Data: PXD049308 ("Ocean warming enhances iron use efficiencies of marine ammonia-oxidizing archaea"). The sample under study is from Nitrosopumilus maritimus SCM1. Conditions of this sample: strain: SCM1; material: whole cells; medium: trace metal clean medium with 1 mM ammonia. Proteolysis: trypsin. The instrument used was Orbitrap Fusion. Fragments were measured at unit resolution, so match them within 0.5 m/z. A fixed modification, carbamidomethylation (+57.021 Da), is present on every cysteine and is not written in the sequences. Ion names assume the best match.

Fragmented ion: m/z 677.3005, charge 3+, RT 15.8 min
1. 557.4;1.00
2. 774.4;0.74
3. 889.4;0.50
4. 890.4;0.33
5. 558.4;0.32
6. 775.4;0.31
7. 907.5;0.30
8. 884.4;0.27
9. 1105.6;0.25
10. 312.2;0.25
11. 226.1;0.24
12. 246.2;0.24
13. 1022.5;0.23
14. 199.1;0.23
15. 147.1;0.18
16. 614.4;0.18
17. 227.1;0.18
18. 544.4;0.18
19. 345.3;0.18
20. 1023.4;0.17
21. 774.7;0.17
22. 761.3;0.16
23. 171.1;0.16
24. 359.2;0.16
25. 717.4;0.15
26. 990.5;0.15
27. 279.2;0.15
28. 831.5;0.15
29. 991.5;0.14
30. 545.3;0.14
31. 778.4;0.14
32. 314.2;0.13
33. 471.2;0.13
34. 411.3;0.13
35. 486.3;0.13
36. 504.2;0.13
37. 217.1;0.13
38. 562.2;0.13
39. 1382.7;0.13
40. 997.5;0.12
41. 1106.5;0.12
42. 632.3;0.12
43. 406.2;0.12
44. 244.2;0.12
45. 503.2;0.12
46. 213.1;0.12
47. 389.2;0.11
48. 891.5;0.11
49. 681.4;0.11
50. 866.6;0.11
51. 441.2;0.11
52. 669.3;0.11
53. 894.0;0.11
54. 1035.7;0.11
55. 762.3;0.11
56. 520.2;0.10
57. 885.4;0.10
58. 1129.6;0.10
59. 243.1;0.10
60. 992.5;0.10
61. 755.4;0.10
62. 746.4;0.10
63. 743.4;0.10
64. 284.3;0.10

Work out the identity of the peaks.
147.1,y1
226.1,b2-H2O
244.2,b2
246.2,y2
279.2,y5²⁺
345.3,y3
359.2,y6²⁺
389.2,b3-H2O
503.2,b4-H2O
504.2,b4-NH3 or y13³⁺
544.4,y10-H2O²⁺
557.4,y5
558.4,y5 iso1
562.2,b9-H2O²⁺
632.3,b5-NH3
717.4,y6
755.4,y13²⁺
774.4,y7
778.4,b6-H2O
889.4,y8
890.4,y8 iso1
894.0,y15²⁺
907.5,b7-H2O
990.5,y9
1022.5,b8-H2O
1023.4,b8-H2O iso1
1105.6,y10
1106.5,y10 iso1

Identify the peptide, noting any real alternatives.
1. ENYNKFEDTDGCPDVVK: high